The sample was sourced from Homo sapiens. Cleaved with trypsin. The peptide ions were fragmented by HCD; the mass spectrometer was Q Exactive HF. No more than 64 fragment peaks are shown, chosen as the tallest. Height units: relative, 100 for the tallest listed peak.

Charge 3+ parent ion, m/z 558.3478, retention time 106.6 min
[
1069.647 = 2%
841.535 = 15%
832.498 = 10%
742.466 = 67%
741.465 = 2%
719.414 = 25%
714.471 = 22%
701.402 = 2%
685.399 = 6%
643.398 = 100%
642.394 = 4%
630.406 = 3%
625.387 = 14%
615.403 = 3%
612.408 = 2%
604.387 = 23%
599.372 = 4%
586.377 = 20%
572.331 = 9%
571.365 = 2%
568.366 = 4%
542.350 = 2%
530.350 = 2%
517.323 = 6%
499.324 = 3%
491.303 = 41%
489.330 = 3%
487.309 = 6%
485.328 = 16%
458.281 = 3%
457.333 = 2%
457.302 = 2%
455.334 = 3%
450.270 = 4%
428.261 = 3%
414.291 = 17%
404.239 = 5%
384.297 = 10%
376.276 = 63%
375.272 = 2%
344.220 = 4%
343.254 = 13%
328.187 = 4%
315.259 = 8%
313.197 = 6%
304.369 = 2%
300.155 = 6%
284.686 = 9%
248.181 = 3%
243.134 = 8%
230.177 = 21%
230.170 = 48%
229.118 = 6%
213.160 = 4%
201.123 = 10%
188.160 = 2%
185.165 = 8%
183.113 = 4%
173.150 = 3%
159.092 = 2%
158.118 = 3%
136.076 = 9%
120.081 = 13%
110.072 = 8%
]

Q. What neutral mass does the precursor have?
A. 1672.022 Da [(m/z − 1.00728) × 3].

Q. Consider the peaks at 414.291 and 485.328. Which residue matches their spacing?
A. The gap amounts to 71.037; the matching residue is alanine (A) at residue mass 71.037.

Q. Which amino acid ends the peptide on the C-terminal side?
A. Residue: lysine (K).

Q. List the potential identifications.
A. [TMT6plex]-IAATGVVLDLDK[TMT6plex]
Assignment confidence: 99%

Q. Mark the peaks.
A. b5 = 643.398, b6 = 742.466, y1 = 376.276, intact tag = 230.170, y2 = 491.303, y4 = 719.414, y3 = 604.387, a6 = 714.471, b4 = 586.377, b2 = 414.291, b3 = 485.328, b7 = 841.535, b5-H2O = 625.387, b1 = 343.254, int. LD-CO = 201.123, y5 = 832.498, a1 = 315.259, int. VL-CO = 185.165, int. LD = 229.118, int. VL = 213.160, b4-H2O = 568.366, int. VLD = 328.187, a5 = 615.403, a3 = 457.333, y4-H2O = 701.402, b9 = 1069.647

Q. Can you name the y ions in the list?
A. y1, y2, y3, y4 and y5.

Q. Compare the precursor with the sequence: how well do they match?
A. A theoretical m/z of 558.3465 puts the error at +2.3 ppm.